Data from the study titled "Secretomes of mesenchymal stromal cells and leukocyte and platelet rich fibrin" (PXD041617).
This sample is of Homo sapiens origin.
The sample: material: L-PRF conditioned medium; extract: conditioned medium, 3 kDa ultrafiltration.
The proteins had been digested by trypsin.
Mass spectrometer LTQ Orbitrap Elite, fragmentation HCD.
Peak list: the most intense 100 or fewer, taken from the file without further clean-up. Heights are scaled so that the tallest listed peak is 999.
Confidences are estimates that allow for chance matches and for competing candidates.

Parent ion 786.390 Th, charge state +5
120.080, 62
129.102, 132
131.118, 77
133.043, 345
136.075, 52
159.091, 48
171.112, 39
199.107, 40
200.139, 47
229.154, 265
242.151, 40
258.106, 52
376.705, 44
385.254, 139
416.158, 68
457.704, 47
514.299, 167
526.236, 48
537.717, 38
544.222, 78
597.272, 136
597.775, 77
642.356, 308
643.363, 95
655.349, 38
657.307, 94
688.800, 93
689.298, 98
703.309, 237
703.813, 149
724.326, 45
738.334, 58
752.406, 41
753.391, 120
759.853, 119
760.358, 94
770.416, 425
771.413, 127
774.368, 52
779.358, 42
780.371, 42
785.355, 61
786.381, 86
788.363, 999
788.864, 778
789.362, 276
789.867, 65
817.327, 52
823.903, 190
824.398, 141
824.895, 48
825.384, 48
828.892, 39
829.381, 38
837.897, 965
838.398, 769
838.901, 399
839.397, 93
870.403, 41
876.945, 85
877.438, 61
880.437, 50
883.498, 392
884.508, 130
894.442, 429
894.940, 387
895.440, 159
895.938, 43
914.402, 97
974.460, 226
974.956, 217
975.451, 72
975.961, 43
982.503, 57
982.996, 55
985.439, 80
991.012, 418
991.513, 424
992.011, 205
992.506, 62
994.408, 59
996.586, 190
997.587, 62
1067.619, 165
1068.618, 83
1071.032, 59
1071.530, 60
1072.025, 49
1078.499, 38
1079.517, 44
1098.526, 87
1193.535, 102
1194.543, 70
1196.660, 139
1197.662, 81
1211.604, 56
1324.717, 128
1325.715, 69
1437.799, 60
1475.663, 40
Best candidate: KAPDAGGC(+57.02)LHADPDLGVLC(+57.02)PTGC(+57.02)QLQEALLQQERPI, very high
Monoisotopic mass: 3926.9077 Da
Explained intensity: 83%
Cleavages seen: 21 of 35
From protein: Fibrinogen beta chain (FGB, P02675)
Protein positions: 88-123
Organism: Homo sapiens
Observed mass: 3926.914 Da
Ion assignments:
133.043,imm C(cam)
171.112,internal-LG
199.107,internal-PT
200.139,b2
229.154,y2
242.151,internal-QL
258.106,internal-QE
376.705,y6-H2O(2+)
385.254,y3
416.158,internal-C(+57.02)PTG
514.299,y4
597.272,b12(2+)
597.775,b12(2+) isotope
642.356,y5
643.363,y5 isotope
703.309,b14(2+)
703.813,b14(2+) isotope
752.406,y6-H2O
753.391,y6-NH3
759.853,b15(2+)
760.358,b15(2+) isotope
770.416,y6
771.413,y6 isotope
779.358,b16-H2O(2+)
788.363,b16(2+)
788.864,b16(2+) isotope
789.362,b16(2+) 2nd isotope
789.867,b16(2+) 3rd isotope
828.892,b17-H2O(2+)
829.381,b17-NH3(2+)
837.897,b17(2+)
838.398,b17(2+) isotope
838.901,b17(2+) 2nd isotope
839.397,b17(2+) 3rd isotope
870.403,b9
883.498,y7
884.508,y7 isotope
894.442,b18(2+)
894.940,b18(2+) isotope
895.440,b18(2+) 2nd isotope
895.938,b18(2+) 3rd isotope
974.460,b19(2+)
974.956,b19(2+) isotope
975.451,b19(2+) 2nd isotope
982.503,y17-NH3(2+)
991.012,y17(2+)
991.513,y17(2+) isotope
992.011,y17(2+) 2nd isotope
992.506,y17(2+) 3rd isotope
996.586,y8
997.587,y8 isotope
1067.619,y9
1068.618,y9 isotope
1071.032,y18(2+)
1071.530,y18(2+) isotope
1072.025,y18(2+) 2nd isotope
1078.499,b11
1193.535,b12
1194.543,b12 isotope
1196.660,y10
1197.662,y10 isotope
1324.717,y11
1325.715,y11 isotope
1437.799,y12